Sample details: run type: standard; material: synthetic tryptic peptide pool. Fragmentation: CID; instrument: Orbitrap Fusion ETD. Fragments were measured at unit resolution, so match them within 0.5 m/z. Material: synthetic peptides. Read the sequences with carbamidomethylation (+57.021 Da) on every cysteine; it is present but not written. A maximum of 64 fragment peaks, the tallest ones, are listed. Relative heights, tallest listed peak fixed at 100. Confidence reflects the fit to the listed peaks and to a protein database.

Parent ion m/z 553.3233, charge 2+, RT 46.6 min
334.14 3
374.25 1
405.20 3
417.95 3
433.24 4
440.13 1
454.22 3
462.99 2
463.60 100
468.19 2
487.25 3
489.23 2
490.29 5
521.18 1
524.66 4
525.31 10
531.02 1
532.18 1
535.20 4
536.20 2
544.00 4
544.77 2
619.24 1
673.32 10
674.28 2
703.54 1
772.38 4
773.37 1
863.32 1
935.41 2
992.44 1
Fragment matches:
334.14: b3+
405.20: a4+
433.24: b4+
468.19: y7++
487.25: y4+
525.31: y8++
619.24: b5+
673.32: y5+
674.28: y5+ isotope
772.38: y6+
773.37: y6+ isotope
Candidate: GLYVWINLK
Conf.: firm, 99%
Mods: none
Chemical formula: C55H84N12O12
Precursor error: -1.0 ppm
Cleavages seen: 5 of 8
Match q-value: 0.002
Precursor neutral mass: 1104.632 Da